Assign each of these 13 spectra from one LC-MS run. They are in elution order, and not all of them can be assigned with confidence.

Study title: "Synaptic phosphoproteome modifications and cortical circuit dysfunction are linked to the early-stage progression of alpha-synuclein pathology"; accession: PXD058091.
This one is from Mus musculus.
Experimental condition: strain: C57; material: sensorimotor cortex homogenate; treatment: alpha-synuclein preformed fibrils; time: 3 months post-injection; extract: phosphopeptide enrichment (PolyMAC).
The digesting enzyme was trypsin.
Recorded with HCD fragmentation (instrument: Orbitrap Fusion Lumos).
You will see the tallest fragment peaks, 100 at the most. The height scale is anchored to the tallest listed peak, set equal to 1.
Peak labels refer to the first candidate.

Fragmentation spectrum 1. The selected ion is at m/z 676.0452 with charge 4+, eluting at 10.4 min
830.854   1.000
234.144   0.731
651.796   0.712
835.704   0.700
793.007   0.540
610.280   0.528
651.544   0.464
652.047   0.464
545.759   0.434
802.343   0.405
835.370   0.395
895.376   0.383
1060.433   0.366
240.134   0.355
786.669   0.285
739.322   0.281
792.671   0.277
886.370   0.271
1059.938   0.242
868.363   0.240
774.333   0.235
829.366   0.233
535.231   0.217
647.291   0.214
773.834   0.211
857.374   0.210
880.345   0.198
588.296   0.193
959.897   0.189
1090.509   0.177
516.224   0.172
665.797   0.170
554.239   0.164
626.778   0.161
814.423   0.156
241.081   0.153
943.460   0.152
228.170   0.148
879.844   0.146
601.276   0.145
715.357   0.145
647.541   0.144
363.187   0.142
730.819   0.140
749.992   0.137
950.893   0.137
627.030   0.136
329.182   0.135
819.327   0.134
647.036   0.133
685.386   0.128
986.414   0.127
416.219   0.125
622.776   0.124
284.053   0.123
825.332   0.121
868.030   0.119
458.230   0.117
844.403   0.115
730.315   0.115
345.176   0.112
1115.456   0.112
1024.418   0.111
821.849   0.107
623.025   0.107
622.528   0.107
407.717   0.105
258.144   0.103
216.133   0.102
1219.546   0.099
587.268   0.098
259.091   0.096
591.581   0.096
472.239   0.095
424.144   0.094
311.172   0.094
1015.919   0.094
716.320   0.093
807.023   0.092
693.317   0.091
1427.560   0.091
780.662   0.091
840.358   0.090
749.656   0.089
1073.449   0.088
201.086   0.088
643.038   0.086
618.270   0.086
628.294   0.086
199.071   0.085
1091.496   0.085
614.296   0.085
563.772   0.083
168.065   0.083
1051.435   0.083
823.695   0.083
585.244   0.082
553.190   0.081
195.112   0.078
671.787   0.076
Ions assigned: nothing assigned
Possible sequences: none found

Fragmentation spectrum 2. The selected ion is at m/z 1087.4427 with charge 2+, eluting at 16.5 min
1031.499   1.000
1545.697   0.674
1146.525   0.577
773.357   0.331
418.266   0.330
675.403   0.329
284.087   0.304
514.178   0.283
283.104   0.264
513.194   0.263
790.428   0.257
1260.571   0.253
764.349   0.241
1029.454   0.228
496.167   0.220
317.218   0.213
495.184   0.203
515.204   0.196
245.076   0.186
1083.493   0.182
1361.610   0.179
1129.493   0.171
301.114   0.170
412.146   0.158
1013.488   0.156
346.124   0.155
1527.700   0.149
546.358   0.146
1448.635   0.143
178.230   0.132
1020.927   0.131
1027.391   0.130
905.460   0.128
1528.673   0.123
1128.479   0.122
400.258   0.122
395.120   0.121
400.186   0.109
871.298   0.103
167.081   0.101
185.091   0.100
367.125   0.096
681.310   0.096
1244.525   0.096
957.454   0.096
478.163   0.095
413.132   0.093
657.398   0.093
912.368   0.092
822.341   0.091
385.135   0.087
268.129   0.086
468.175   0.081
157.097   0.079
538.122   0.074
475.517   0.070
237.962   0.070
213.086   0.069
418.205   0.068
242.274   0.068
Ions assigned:
int PS-CO	157.097
int PS-H2O	167.081
int PS	185.091
int DE	245.076
b3-H2O	283.104
b3-NH3	284.087
b3	301.114
y3	317.218
int DET	346.124
int PSTN	400.186
y4-H2O	400.258
b4-H2O	412.146
b4-NH3	413.132
y4	418.266
b5-H2O	513.194
b5-NH3	514.178
y5	546.358
y6-H2O	657.398
y6	675.403
y13-H3PO4^2+	681.310
y15-H3PO4^2+	773.357
y7	790.428
y15^2+	822.341
y8	905.460
b9-H2O	912.368
b10-H2O	1027.391
y10-H3PO4	1031.499
y10	1129.493
y11-H3PO4	1146.525
y11	1244.525
y12-H3PO4	1260.571
y13-H3PO4	1361.610
y14-H3PO4	1448.635
y15-H3PO4	1545.697
Possible sequences:
1. QGDETPSTNN[Deamidated]GS[Phospho]DDEKTGLK, probability 90%
Share of listed intensity explained: 70%; Taxon: Mus musculus

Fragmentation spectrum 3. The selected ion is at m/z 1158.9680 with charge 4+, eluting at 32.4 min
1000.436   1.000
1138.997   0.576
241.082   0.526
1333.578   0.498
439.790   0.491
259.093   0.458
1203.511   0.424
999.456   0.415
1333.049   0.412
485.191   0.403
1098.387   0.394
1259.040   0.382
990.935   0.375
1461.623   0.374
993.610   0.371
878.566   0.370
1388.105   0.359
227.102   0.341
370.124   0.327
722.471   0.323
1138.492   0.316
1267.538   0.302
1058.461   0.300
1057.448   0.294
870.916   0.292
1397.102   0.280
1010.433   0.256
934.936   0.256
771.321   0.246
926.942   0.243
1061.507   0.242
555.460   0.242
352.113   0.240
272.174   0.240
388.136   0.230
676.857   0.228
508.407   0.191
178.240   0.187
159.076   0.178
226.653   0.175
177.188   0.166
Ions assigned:
b2	159.076
int EP	227.102
int EE-H2O	241.082
int EE	259.093
y2	272.174
int EEE-H2O	370.124
int EEE	388.136
y7^2+	439.790
b6-H3PO4	485.191
y11^2+	676.857
y6	722.471
y7	878.566
y15^2+	934.936
y16-NH3^2+	990.935
y8	993.610
y16^2+	999.456
b10-H3PO4	1000.436
b10	1098.387
y18^2+	1138.492
y18^2+ 13C	1138.997
y20-NH3^2+	1259.040
y20^2+	1267.538
Possible sequences:
1. SAAGS[Phospho]EKEEEPEEEEEEEEEYDEEEEEEDDDRPPKKPR at M+1, probability 80%
2. S[Phospho]AAGSEKEEEPEEEEEEEEEYDEEEEEEDDDRPPKKPR at M+1, probability 10%
The site of the modification is ambiguous.
Taxon: Mus musculus

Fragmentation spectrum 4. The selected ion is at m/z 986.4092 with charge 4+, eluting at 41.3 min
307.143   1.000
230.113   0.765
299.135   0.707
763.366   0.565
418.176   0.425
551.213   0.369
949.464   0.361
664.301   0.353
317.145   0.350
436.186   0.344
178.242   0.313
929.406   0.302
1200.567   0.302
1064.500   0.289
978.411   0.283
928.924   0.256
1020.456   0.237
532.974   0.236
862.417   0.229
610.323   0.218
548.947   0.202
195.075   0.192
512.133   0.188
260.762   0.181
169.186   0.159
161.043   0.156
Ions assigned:
b2	230.113
b3-H2O	299.135
y2	307.143
b3	317.145
y3-H2O	418.176
y3	436.186
y4	551.213
y5	664.301
y6	763.366
y8	949.464
y10	1200.567
Possible sequences:
1. TQSIYDDKNHRES[Phospho]NS[Phospho]NQC[Carbamidomethyl]VYAAHNSVVIDEC[Carbamidomethyl]K at M+1, probability 15%
2. TQSIYDDKNHRESNS[Phospho]NQC[Carbamidomethyl]VY[Phospho]AAHNSVVIDEC[Carbamidomethyl]K at M+1, probability 10%
3. TQSIYDDKNHRES[Phospho]NSNQC[Carbamidomethyl]VY[Phospho]AAHNSVVIDEC[Carbamidomethyl]K at M+1, probability 10%
4. TQSIY[Phospho]DDKNHRES[Phospho]NSNQC[Carbamidomethyl]VYAAHN[Deamidated]SVVIDEC[Carbamidomethyl]K, probability 10%

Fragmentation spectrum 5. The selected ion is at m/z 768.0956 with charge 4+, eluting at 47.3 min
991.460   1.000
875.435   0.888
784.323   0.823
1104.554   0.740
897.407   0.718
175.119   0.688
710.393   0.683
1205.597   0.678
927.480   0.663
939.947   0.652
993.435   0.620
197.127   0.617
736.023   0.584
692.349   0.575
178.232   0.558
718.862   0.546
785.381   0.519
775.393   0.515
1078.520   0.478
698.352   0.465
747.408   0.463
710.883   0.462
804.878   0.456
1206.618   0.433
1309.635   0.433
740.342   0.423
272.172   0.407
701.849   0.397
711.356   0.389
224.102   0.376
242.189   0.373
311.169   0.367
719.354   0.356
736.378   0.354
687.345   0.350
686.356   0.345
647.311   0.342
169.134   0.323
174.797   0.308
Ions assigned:
y1	175.119
y12-H2O^2+	701.849
y6	747.408
b7	784.323
y14^2+	804.878
b8	897.407
y8	991.460
y9	1104.554
y10	1205.597
Possible sequences:
1. KSSSS[Phospho]VQLMESSESTNTTIEDEDTKVR at M+1, probability 25%
2. KS[Phospho]SSSVQLMESSESTNTTIEDEDTKVR at M+1, probability 25%
3. KSSS[Phospho]SVQLMESSESTNTTIEDEDTKVR at M+1, probability 20%
4. KSS[Phospho]SSVQLMESSESTNTTIEDEDTKVR at M+1, probability 15%
The site of the modification is ambiguous.
Taxon: Mus musculus

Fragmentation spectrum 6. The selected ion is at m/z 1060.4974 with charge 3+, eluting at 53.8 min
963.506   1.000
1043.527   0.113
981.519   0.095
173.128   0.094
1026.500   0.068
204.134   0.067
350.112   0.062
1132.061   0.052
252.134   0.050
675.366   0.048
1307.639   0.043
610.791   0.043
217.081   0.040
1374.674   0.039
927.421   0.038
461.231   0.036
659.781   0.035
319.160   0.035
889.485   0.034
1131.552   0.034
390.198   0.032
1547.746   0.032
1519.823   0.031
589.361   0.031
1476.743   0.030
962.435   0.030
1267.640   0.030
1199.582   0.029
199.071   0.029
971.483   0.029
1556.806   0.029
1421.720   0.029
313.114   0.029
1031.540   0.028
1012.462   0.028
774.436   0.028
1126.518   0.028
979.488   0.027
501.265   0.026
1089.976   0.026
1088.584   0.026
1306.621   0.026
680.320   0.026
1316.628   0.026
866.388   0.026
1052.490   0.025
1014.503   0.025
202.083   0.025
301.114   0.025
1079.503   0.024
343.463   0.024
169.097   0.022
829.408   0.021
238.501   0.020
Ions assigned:
b2-H2O	199.071
y2	204.134
b2	217.081
b3-H2O	313.114
y3	319.160
y4	390.198
y5	461.231
y7	675.366
y8	774.436
y12	1306.621
Possible sequences:
1. ESNSNQC[Carbamidomethyl]VYAAHNSVVIDEC[Carbamidomethyl]KVTLAAN[Deamidated]GK, probability 90%
Share of listed intensity explained: 13%; Taxon: Mus musculus

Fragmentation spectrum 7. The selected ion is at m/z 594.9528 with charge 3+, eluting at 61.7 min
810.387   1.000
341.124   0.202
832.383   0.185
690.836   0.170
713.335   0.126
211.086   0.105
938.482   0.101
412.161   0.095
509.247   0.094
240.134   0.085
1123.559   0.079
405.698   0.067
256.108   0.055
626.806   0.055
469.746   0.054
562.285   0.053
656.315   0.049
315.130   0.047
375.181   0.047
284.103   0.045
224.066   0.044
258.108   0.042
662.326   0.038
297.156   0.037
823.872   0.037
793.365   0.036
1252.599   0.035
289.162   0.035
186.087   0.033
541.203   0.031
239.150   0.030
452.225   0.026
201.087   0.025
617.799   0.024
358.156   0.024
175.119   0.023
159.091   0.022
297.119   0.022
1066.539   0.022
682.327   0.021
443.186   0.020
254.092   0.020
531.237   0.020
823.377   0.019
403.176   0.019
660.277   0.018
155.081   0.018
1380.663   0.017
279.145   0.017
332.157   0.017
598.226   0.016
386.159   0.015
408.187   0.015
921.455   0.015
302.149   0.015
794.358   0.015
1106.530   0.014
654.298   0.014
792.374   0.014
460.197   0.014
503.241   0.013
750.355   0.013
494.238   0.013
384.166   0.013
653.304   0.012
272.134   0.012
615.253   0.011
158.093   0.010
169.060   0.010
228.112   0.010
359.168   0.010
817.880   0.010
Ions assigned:
int PG	155.081
y1-NH3	158.093
imm. W	159.091
y1	175.119
int GQ	186.087
int AE	201.087
int S[Dehydrated]W-CO	228.112
int S[Dehydrated]W	256.108
int GAE	258.108
y3-NH3	272.134
y3	289.162
int EGQ-H2O	297.119
int PGF	302.149
int EGQ	315.130
int PGFG	359.168
a3	375.181
int S[Dehydrated]WGA	384.166
b3	403.176
y8^2+	405.698
y4	452.225
b4	460.197
y9^2+	469.746
a5	503.241
y5	509.247
b5	531.237
y11^2+	562.285
y12-H2O^2+	617.799
y12^2+	626.806
y6	656.315
b6	660.277
y13^2+	662.326
y14-NH3^2+	682.327
y14^2+	690.836
y7	713.335
y8-NH3	793.365
y8	810.387
y9-NH3	921.455
y9	938.482
y10	1066.539
y11-NH3	1106.530
y11	1123.559
y12	1252.599
y14	1380.663
Possible sequences:
1. FS[Dehydrated]WGAEGQKPGFGYGGR, probability 85%
Share of listed intensity explained: 69%

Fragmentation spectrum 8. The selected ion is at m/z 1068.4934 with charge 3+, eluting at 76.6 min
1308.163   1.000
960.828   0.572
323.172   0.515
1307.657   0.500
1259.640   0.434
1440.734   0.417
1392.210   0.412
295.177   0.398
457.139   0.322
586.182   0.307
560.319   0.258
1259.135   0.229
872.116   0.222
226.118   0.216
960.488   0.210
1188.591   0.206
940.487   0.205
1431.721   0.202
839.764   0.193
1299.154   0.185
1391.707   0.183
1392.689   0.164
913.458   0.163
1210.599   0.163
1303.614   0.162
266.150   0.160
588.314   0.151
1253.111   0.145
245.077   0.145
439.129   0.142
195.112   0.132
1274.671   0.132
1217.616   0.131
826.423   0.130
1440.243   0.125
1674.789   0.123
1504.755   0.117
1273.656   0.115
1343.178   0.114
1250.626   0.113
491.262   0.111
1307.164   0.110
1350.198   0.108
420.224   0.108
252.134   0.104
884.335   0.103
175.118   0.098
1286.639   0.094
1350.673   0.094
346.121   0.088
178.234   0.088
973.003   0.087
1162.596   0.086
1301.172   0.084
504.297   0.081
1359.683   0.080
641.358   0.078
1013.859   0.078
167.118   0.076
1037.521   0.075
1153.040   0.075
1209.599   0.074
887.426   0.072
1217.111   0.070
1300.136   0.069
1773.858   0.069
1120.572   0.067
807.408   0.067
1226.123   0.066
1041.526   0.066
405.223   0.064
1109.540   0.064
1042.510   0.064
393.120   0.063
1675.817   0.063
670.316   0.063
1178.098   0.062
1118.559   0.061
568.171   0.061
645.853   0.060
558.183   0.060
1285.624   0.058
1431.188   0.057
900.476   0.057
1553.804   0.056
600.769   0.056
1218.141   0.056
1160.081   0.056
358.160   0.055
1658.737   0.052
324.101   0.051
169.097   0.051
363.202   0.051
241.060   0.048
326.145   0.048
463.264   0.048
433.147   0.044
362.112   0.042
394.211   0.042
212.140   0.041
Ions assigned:
y1	175.118
b2	241.060
b3-H2O	324.101
int TDE	346.121
int DEL	358.160
int SNC[Carbamidomethyl]	362.112
y3	405.223
int SNC[Carbamidomethyl]A	433.147
b4-H2O	439.129
b4	457.139
y4	504.297
a5	558.183
b5-H2O	568.171
b5	586.182
y5	641.358
y7	826.423
y15^2+	887.426
y8	913.458
y9	1041.526
y19^2+	1109.540
y20^2+	1153.040
y10	1188.591
y21^2+	1209.599
y22^2+	1253.111
y11-H2O	1285.624
y11	1303.614
y12	1431.721
y14	1674.789
y15	1773.858
Possible sequences:
1. C[Pyro-carbamidomethyl]PTDELSLSNC[Carbamidomethyl]AVVNEKDFQSGQHVMVR, probability 70%

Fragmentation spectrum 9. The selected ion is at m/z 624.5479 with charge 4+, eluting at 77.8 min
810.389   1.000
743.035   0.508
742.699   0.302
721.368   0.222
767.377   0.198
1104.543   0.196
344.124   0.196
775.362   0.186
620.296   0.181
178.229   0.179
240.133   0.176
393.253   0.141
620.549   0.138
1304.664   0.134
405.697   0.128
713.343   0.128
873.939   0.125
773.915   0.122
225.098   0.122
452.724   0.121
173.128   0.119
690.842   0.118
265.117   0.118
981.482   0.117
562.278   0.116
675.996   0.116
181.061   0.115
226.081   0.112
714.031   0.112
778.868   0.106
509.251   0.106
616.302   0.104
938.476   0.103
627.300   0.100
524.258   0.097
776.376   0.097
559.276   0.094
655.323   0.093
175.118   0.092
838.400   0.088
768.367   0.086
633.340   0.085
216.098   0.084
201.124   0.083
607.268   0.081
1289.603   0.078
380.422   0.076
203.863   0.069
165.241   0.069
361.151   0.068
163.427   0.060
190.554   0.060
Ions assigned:
y1	175.118
b3-H3PO4	240.133
y8^2+	405.697
y5	509.251
y11^2+	562.278
y14^2+	690.842
y7	713.343
y21^3+	775.362
y8	810.389
y9	938.476
Possible sequences:
1. GLS[Phospho]LSRFSWGAEGQKPGFGYGGR at M+1, probability 45%
2. GLSLSRFS[Phospho]WGAEGQKPGFGYGGR at M+1, probability 30%
3. GLSLS[Phospho]RFSWGAEGQKPGFGYGGR at M+1, probability 15%
The site of the modification is ambiguous.

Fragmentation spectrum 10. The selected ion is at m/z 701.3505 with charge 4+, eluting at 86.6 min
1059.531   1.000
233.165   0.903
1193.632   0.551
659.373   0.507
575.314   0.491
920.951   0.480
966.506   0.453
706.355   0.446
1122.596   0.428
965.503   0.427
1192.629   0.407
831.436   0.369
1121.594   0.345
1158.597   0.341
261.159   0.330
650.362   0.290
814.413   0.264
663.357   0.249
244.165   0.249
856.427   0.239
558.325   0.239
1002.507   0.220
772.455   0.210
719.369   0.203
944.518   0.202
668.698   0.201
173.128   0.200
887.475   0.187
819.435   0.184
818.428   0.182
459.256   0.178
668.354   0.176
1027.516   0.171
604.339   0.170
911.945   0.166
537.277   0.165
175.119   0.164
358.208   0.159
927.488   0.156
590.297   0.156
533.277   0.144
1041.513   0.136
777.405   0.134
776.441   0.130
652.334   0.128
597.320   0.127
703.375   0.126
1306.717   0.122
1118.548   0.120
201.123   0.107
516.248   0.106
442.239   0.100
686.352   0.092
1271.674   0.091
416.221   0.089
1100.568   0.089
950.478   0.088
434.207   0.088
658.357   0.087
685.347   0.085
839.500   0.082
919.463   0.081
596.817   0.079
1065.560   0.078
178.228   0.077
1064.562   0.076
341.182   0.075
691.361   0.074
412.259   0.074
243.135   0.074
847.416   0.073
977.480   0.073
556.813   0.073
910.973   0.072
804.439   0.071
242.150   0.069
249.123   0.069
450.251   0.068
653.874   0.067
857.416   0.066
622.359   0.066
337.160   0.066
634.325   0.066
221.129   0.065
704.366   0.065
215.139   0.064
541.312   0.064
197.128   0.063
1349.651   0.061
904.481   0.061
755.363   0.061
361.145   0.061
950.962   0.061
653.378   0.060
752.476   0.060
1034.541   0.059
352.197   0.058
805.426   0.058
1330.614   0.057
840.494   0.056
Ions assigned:
a2	173.128
y1	175.119
b2	201.123
a3	244.165
y13^3+	416.221
b9-H2O^2+	442.239
b5	537.277
y5	575.314
b6	650.362
y6	706.355
a8	776.441
b8	804.439
y7	805.426
y9	919.463
y20-H3PO4^2+	950.478
y12	1118.548
Possible sequences:
1. SLAQHIPGPGS[Phospho]IEGMKGAAGGVMGELTR at M+1, probability 90%
Share of listed intensity explained: 16%; Taxon: Mus musculus

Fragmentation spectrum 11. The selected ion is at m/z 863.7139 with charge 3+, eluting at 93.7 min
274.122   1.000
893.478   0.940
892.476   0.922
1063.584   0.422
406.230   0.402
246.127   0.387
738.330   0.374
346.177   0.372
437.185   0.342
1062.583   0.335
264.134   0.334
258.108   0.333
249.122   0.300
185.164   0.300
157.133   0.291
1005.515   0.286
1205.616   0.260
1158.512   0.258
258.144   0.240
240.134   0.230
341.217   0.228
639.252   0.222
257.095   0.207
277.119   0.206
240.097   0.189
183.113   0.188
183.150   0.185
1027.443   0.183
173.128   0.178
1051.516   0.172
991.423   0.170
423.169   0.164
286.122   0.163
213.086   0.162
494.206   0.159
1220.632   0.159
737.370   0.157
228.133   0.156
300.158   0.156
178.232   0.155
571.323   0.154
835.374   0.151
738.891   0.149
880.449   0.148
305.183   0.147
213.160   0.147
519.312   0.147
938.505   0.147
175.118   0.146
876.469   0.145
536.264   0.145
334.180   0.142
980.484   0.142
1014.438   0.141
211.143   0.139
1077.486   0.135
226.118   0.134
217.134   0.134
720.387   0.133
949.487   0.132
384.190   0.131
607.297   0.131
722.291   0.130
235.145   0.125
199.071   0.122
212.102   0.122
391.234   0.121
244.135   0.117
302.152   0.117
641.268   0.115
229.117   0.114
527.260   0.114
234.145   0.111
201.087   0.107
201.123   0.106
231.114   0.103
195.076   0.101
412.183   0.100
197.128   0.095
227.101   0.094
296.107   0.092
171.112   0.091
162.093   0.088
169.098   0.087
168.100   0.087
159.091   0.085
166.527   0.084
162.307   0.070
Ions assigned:
a2	246.127
y2-H2O	258.144
b2	274.122
b3	437.185
b4	536.264
b5	607.297
b6	720.387
y7	737.370
y18^2+	991.423
Possible sequences:
1. LC[Carbamidomethyl]YVALGFEQEM[Oxidation]AT[Phospho]AASSSSLEK at M+1, probability 35%

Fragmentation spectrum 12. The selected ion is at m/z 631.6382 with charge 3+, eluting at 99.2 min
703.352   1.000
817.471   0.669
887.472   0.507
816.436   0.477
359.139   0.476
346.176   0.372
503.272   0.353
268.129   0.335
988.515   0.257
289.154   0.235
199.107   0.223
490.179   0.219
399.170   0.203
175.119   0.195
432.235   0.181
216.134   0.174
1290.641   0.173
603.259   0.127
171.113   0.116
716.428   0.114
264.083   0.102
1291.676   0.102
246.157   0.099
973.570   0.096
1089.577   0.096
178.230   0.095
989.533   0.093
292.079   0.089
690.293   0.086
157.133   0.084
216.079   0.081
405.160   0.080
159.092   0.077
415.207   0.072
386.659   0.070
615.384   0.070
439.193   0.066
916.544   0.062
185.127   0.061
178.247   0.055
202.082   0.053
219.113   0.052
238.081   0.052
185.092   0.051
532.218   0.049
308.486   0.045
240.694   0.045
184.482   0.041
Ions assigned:
int AI-CO	157.133
imm. W	159.092
a2	171.113
y1	175.119
int AI	185.127
b2	199.107
int SN	202.082
y2	246.157
int C[Carbamidomethyl]M-CO	264.083
int C[Carbamidomethyl]M	292.079
b3	359.139
int C[Carbamidomethyl]ML	405.160
y3-NH3	415.207
y3	432.235
b4	490.179
y4	503.272
b5	603.259
b6	690.293
y6	703.352
y7	816.436
y8	887.472
y9	988.515
y10	1089.577
y12	1290.641
Possible sequences:
1. [Formyl]-AVC[Carbamidomethyl]MLSNTTAIAEAWAR, probability 85%
Share of listed intensity explained: 62%

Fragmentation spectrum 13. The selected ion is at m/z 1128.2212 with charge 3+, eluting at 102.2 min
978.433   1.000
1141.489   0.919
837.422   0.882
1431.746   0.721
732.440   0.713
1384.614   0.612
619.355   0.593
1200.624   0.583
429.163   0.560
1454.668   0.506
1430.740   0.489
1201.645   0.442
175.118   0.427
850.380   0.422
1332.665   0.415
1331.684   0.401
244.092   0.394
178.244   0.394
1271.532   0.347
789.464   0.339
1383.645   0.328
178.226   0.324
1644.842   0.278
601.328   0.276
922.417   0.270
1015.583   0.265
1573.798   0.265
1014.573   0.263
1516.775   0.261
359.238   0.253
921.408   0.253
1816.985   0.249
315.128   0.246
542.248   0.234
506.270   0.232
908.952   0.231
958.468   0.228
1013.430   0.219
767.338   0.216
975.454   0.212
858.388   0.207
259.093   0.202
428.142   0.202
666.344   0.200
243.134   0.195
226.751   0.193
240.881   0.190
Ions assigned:
y1	175.118
int LE	243.134
int NE	244.092
int NEA	315.128
y3	359.238
b5	506.270
b6	619.355
b14^2+	666.344
b7	732.440
b8	789.464
b17^2+	837.422
y7	850.380
y8	921.408
y8 13C	922.417
y9	978.433
b11	1014.573
b11 13C	1015.583
y10	1141.489
b13	1200.624
b14	1331.684
y12	1383.645
b15	1430.740
b15 13C	1431.746
y13	1454.668
Possible sequences:
1. [Formyl]-VLGAHILGPGAGEMVNEAALALEYGASC[Carbamidomethyl]EDIAR, probability 55%